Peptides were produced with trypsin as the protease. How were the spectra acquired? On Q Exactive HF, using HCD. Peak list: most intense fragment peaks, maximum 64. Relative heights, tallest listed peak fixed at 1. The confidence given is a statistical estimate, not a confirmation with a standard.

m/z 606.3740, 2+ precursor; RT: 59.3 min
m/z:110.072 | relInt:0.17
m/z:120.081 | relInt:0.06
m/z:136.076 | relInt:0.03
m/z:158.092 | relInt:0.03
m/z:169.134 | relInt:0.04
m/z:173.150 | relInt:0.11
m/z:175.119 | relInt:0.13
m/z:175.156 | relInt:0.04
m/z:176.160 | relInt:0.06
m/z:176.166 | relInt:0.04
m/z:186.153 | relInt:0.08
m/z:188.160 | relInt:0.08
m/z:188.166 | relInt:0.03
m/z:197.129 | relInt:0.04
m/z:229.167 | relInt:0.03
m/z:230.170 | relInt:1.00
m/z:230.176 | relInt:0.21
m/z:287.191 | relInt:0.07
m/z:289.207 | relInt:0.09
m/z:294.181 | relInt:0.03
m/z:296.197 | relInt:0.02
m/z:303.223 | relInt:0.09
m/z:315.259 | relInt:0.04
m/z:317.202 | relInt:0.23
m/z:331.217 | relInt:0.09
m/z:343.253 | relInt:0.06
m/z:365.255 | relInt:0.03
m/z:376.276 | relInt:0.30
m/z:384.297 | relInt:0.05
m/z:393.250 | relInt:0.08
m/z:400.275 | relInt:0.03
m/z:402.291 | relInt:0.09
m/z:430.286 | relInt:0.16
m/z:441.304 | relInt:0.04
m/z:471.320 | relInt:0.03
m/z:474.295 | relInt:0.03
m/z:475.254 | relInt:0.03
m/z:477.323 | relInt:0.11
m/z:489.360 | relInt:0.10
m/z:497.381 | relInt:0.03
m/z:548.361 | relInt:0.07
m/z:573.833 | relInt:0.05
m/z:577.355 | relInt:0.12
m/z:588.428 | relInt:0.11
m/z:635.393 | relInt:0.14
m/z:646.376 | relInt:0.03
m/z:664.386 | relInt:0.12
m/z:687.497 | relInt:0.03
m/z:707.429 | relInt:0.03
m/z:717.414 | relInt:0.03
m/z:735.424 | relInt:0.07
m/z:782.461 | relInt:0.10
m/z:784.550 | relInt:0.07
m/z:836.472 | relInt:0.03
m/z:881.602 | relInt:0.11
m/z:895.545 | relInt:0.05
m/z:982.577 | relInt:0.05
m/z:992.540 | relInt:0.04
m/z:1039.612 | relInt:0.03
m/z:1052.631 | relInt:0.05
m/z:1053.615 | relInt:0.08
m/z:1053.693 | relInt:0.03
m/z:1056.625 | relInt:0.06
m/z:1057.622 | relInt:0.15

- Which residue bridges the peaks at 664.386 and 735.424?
  gap=71.038; residue=alanine (A); residue mass=71.037

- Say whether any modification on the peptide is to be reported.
  Yes; a TMT 6/10/11-plex tag on the N-terminus and a TMT 6/10/11-plex tag on K7.

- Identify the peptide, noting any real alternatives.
  (+229.16)-SLFSATK(+229.16) [secure, 99%]

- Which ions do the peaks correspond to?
  - 120.081: F immonium
- 230.170: cleaved tag
- 289.207: a1
- 317.202: b1
- 376.276: y1
- 402.291: a2
- 430.286: b2
- 477.323: y2
- 548.361: y3
- 577.355: b3
- 635.393: y4
- 646.376: b4-H2O
- 664.386: b4
- 707.429: a5
- 717.414: b5-H2O
- 735.424: b5
- 782.461: y5
- 836.472: b6
- 895.545: y6

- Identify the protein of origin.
  Trafficking protein particle complex subunit 8 (TRAPPC8, Q9Y2L5), residues 384 to 390.